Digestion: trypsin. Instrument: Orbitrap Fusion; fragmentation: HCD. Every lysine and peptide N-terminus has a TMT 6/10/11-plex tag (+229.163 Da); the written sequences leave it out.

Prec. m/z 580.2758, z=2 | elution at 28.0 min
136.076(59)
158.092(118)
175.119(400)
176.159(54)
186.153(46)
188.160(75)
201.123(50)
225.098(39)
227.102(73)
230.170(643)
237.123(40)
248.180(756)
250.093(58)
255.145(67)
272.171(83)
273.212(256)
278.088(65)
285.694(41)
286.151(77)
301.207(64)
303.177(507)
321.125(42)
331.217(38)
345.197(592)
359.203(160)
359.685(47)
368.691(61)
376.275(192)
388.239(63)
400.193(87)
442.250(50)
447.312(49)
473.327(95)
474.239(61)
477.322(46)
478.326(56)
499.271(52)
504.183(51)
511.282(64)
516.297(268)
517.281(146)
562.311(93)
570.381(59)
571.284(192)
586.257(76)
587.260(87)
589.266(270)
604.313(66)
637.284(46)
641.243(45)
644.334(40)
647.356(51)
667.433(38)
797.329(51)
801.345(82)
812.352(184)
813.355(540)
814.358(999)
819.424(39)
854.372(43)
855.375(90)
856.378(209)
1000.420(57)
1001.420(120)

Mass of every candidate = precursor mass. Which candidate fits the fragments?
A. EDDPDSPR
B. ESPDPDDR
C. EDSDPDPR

Answer: A
In terms of matched b and y ions, the counts are 7 for A, 2 for B and 4 for C.

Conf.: 85%
Runners-up: DEDPDSPR, probability 10%
Peaks accounted for, taking the likeliest candidate: 230.170 = whole tag, 175.119 = y1, 589.266 = b3, 571.284 = y5, 359.203 = y3, 158.092 = y1-NH3, 272.171 = y2, 801.345 = b5, 255.145 = y2-NH3, 474.239 = b2, 331.217 = a1